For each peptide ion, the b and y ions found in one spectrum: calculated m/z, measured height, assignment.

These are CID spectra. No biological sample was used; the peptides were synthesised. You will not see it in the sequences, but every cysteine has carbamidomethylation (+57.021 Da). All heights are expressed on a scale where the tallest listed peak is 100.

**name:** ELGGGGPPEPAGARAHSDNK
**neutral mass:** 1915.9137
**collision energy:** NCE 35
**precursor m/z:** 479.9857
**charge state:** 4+
| M/Z | Relative intensity | ion |
| :-: | :-: | :-: |
| 147.113 | 1 | y1 |
| 224.442 | 1 | y6+++ |
| 232.111 | 1 | y4++ |
| 243.134 | 4 | b2 |
| 261.156 | 7 | y2 |
| 276.475 | 2 | y7+++ |
| 300.155 | 1 | y8+++ |
| 300.155 | 1 | b3 |
| 319.162 | 1 | y9+++ |
| 342.841 | 1 | y10+++ |
| 357.177 | 1 | b4 |
| 375.192 | 100 | y11+++ |
| 414.198 | 1 | b5 |
| 414.210 | 1 | y7++ |
| 418.206 | 1 | y12+++ |
| 449.728 | 1 | y8++ |
| 450.557 | 8 | y13+++ |
| 463.215 | 2 | y4 |
| 471.220 | 68 | b6 |
| 485.576 | 1 | b16+++ |
| 513.757 | 4 | y10++ |
| 520.922 | 48 | y16+++ |
| 539.929 | 17 | y17+++ |
| 558.936 | 67 | y18+++ |
| 562.284 | 70 | y11++ |
| 568.273 | 3 | b7 |
| 600.274 | 1 | y5 |
| 623.812 | 1 | b14++ |
| 626.805 | 4 | y12++ |
| 659.331 | 1 | b15++ |
| 665.325 | 1 | b8 |
| 671.311 | 2 | y6 |
| 675.331 | 26 | y13++ |
| 723.858 | 2 | y14++ |
| 752.369 | 1 | y15++ |
| 771.376 | 1 | b17++ |
| 780.879 | 1 | y16++ |
| 794.368 | 8 | b9 |
| 809.390 | 1 | y17++ |
| 827.412 | 1 | y7 |
| 891.421 | 1 | b10 |
| 1090.516 | 1 | b13 |
| 1123.560 | 1 | y11 |

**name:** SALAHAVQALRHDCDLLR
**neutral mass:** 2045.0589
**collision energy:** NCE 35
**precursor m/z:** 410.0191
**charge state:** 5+
| M/Z | Relative intensity | ion |
| :-: | :-: | :-: |
| 159.076 | 69 | b2 |
| 175.119 | 10 | y1 |
| 201.147 | 8 | y3++ |
| 240.632 | 7 | b5++ |
| 258.661 | 1 | y4++ |
| 272.160 | 8 | b3 |
| 276.150 | 3 | b6++ |
| 288.203 | 35 | y2 |
| 310.148 | 7 | y7+++ |
| 338.676 | 11 | y5++ |
| 343.198 | 20 | b4 |
| 362.182 | 4 | y8+++ |
| 396.189 | 21 | y6++ |
| 399.877 | 7 | y9+++ |
| 401.287 | 84 | y3 |
| 419.239 | 8 | b12+++ |
| 423.556 | 6 | y10+++ |
| 425.233 | 2 | b9++ |
| 457.581 | 10 | b13+++ |
| 464.719 | 7 | y7++ |
| 466.242 | 15 | y11+++ |
| 480.257 | 5 | b5 |
| 499.265 | 23 | y12+++ |
| 510.925 | 6 | b14+++ |
| 516.314 | 28 | y4 |
| 522.944 | 100 | y13+++ |
| 542.769 | 8 | y8++ |
| 549.267 | 47 | b15+++ |
| 551.294 | 4 | b6 |
| 568.630 | 61 | y14+++ |
| 586.962 | 9 | b16+++ |
| 592.309 | 52 | y15+++ |
| 599.311 | 5 | y9++ |
| 624.656 | 1 | b17+++ |
| 628.355 | 1 | b12++ |
| 630.004 | 6 | y16+++ |
| 634.830 | 15 | y10++ |
| 650.362 | 2 | b7 |
| 676.345 | 7 | y5 |
| 698.859 | 9 | y11++ |
| 748.394 | 2 | y12++ |
| 783.912 | 4 | y13++ |
| 791.372 | 1 | y6 |
| 928.431 | 1 | y7 |
| 944.502 | 1 | y16++ |

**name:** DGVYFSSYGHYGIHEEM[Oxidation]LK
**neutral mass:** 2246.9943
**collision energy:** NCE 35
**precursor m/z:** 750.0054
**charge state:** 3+
| M/Z | Relative intensity | ion |
| :-: | :-: | :-: |
| 260.197 | 1 | y2 |
| 272.124 | 7 | b3 |
| 333.162 | 1 | y5++ |
| 401.692 | 2 | y6++ |
| 407.232 | 2 | y3 |
| 435.187 | 3 | b4 |
| 458.234 | 1 | y7++ |
| 486.745 | 1 | y8++ |
| 536.275 | 2 | y4 |
| 557.235 | 1 | b10++ |
| 568.276 | 2 | y9++ |
| 582.256 | 3 | b5 |
| 638.767 | 2 | b11++ |
| 665.316 | 13 | y11++ |
| 665.317 | 13 | y5 |
| 667.278 | 2 | b12++ |
| 669.288 | 2 | b6 |
| 723.820 | 5 | b13++ |
| 756.320 | 1 | b7 |
| 790.364 | 18 | y13++ |
| 792.349 | 2 | b14++ |
| 802.376 | 7 | y6 |
| 833.880 | 65 | y14++ |
| 856.871 | 1 | b15++ |
| 907.414 | 72 | y15++ |
| 915.460 | 1 | y7 |
| 919.383 | 2 | b8 |
| 921.392 | 1 | b16++ |
| 972.482 | 3 | y8 |
| 976.405 | 1 | b9 |
| 988.946 | 100 | y16++ |
| 994.910 | 2 | b17++ |
| 1038.480 | 3 | y17++ |
| 1051.452 | 4 | b18++ |
| 1113.464 | 1 | b10 |
| 1135.545 | 1 | y9 |
| 1272.604 | 1 | y10 |
| 1276.527 | 1 | b11 |
| 1329.626 | 1 | y11 |
| 1333.548 | 1 | b12 |
| 1446.632 | 1 | b13 |
| 1492.689 | 1 | y12 |

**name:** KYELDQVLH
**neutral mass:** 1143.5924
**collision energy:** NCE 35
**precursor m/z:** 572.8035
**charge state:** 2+
| M/Z | Relative intensity | ion |
| :-: | :-: | :-: |
| 248.648 | 1 | y4++ |
| 267.650 | 1 | b4++ |
| 269.161 | 13 | y2 |
| 292.166 | 6 | b2 |
| 325.163 | 1 | b5++ |
| 362.703 | 1 | y6++ |
| 368.229 | 4 | y3 |
| 389.193 | 1 | b6++ |
| 421.208 | 6 | b3 |
| 427.224 | 1 | y7++ |
| 438.727 | 1 | b7++ |
| 495.269 | 1 | b8++ |
| 496.288 | 14 | y4 |
| 508.756 | 4 | y8++ |
| 534.292 | 6 | b4 |
| 611.315 | 15 | y5 |
| 649.319 | 22 | b5 |
| 724.399 | 22 | y6 |
| 777.378 | 6 | b6 |
| 853.441 | 38 | y7 |
| 876.446 | 24 | b7 |
| 989.530 | 100 | b8 |
| 1016.505 | 69 | y8 |

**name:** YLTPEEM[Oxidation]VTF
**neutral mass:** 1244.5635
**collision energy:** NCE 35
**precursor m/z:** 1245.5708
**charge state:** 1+
| M/Z | Relative intensity | ion |
| :-: | :-: | :-: |
| 366.202 | 1 | y3 |
| 378.202 | 1 | b3 |
| 475.255 | 1 | b4 |
| 513.238 | 2 | y4 |
| 604.298 | 5 | b5 |
| 642.280 | 3 | y5 |
| 733.340 | 7 | b6 |
| 771.323 | 1 | y6 |
| 868.376 | 100 | y7 |
| 880.376 | 9 | b7 |
| 969.423 | 41 | y8 |
| 979.444 | 43 | b8 |
| 1080.492 | 31 | b9 |
| 1082.507 | 1 | y9 |

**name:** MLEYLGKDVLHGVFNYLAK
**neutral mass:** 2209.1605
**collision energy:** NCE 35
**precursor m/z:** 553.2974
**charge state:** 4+
| M/Z | Relative intensity | ion |
| :-: | :-: | :-: |
| 218.150 | 1 | y2 |
| 245.132 | 2 | b2 |
| 331.234 | 1 | y3 |
| 350.191 | 1 | y9+++ |
| 374.174 | 1 | b3 |
| 378.208 | 1 | y6++ |
| 420.908 | 1 | y11+++ |
| 433.897 | 3 | b11+++ |
| 452.904 | 1 | b12+++ |
| 456.253 | 1 | y8++ |
| 475.736 | 1 | b8++ |
| 485.927 | 4 | b13+++ |
| 494.297 | 13 | y4 |
| 501.949 | 1 | y13+++ |
| 520.956 | 3 | y14+++ |
| 524.782 | 2 | y9++ |
| 525.270 | 8 | b9++ |
| 537.238 | 9 | b4 |
| 572.964 | 1 | b15+++ |
| 581.324 | 1 | y10++ |
| 608.340 | 1 | y5 |
| 613.005 | 8 | y16+++ |
| 627.319 | 1 | b16+++ |
| 630.859 | 3 | y11++ |
| 650.322 | 17 | b5 |
| 650.342 | 17 | b11++ |
| 656.019 | 75 | y17+++ |
| 678.853 | 1 | b12++ |
| 688.372 | 4 | y12++ |
| 688.692 | 4 | b18+++ |
| 693.714 | 100 | y18+++ |
| 707.343 | 1 | b6 |
| 728.387 | 6 | b13++ |
| 755.409 | 3 | y6 |
| 780.930 | 3 | y14++ |
| 801.921 | 1 | b14++ |
| 835.438 | 1 | b7 |
| 837.472 | 2 | y15++ |
| 854.477 | 1 | y7 |
| 858.943 | 1 | b15++ |
| 911.499 | 3 | y8 |
| 940.474 | 1 | b16++ |
| 950.465 | 1 | b8 |
| 983.525 | 1 | y17++ |
| 997.016 | 1 | b17++ |
| 1032.535 | 1 | b18++ |
| 1040.067 | 1 | y18++ |
| 1048.557 | 1 | y9 |
| 1049.534 | 1 | b9 |
| 1162.618 | 1 | b10 |
| 1299.677 | 1 | b11 |

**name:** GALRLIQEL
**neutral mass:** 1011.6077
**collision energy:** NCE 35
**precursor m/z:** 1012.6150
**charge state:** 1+
| M/Z | Relative intensity | ion |
| :-: | :-: | :-: |
| 389.203 | 2 | y3 |
| 398.251 | 19 | b4 |
| 502.287 | 1 | y4 |
| 511.335 | 7 | b5 |
| 615.371 | 1 | y5 |
| 624.419 | 11 | b6 |
| 752.478 | 25 | b7 |
| 771.472 | 9 | y6 |
| 881.520 | 100 | b8 |
| 884.556 | 8 | y7 |
| 955.594 | 2 | y8 |

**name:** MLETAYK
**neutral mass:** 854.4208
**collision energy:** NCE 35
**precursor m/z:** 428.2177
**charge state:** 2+
| M/Z | Relative intensity | ion |
| :-: | :-: | :-: |
| 147.113 | 1 | y1 |
| 245.132 | 28 | b2 |
| 306.155 | 1 | y5++ |
| 310.176 | 2 | y2 |
| 362.697 | 1 | y6++ |
| 374.174 | 4 | b3 |
| 381.213 | 2 | y3 |
| 475.222 | 1 | b4 |
| 482.261 | 10 | y4 |
| 546.259 | 1 | b5 |
| 611.304 | 100 | y5 |
| 709.323 | 2 | b6 |
| 724.388 | 39 | y6 |

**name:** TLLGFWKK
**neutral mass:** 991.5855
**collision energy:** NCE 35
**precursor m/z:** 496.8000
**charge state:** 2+
| M/Z | Relative intensity | ion |
| :-: | :-: | :-: |
| 147.113 | 2 | y1 |
| 215.139 | 32 | b2 |
| 275.208 | 2 | y2 |
| 328.223 | 5 | b3 |
| 333.192 | 1 | y5++ |
| 385.245 | 1 | b4 |
| 389.734 | 40 | y6++ |
| 423.747 | 1 | b7++ |
| 446.276 | 11 | y7++ |
| 461.287 | 5 | y3 |
| 532.313 | 2 | b5 |
| 608.355 | 6 | y4 |
| 665.377 | 52 | y5 |
| 718.392 | 4 | b6 |
| 778.461 | 100 | y6 |
| 846.487 | 4 | b7 |
| 891.545 | 1 | y7 |

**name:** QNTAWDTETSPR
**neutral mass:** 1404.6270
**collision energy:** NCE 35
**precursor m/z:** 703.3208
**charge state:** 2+
| M/Z | Relative intensity | ion |
| :-: | :-: | :-: |
| 243.109 | 5 | b2 |
| 272.172 | 15 | y2 |
| 344.156 | 4 | b3 |
| 359.204 | 23 | y3 |
| 403.188 | 1 | y7++ |
| 415.194 | 6 | b4 |
| 460.251 | 22 | y4 |
| 496.228 | 2 | y8++ |
| 531.746 | 4 | y9++ |
| 582.270 | 2 | y10++ |
| 589.294 | 15 | y5 |
| 601.273 | 6 | b5 |
| 639.291 | 2 | y11++ |
| 690.342 | 30 | y6 |
| 716.300 | 3 | b6 |
| 805.369 | 100 | y7 |
| 817.348 | 2 | b7 |
| 946.390 | 3 | b8 |
| 991.448 | 79 | y8 |
| 1047.438 | 5 | b9 |
| 1062.485 | 20 | y9 |
| 1134.470 | 4 | b10 |
| 1163.533 | 19 | y10 |
| 1231.523 | 1 | b11 |
| 1277.576 | 1 | y11 |

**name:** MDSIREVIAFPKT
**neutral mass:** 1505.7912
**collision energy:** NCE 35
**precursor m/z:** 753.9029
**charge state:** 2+
| M/Z | Relative intensity | ion |
| :-: | :-: | :-: |
| 247.075 | 1 | b2 |
| 248.160 | 2 | y2 |
| 334.107 | 1 | b3 |
| 345.213 | 16 | y3 |
| 388.239 | 1 | y7++ |
| 416.205 | 1 | b7++ |
| 447.191 | 1 | b4 |
| 492.282 | 6 | y4 |
| 508.266 | 1 | b9++ |
| 530.811 | 1 | y9++ |
| 563.319 | 5 | y5 |
| 581.800 | 1 | b10++ |
| 587.353 | 1 | y10++ |
| 603.292 | 2 | b5 |
| 630.869 | 23 | y11++ |
| 676.403 | 4 | y6 |
| 688.383 | 1 | y12++ |
| 694.374 | 6 | b12++ |
| 732.334 | 4 | b6 |
| 775.471 | 1 | y7 |
| 831.403 | 5 | b7 |
| 904.514 | 1 | y8 |
| 944.487 | 16 | b8 |
| 1015.524 | 22 | b9 |
| 1060.615 | 1 | y9 |
| 1162.593 | 100 | b10 |
| 1173.699 | 1 | y10 |
| 1259.645 | 1 | b11 |
| 1260.731 | 1 | y11 |
| 1375.758 | 1 | y12 |
| 1387.740 | 1 | b12 |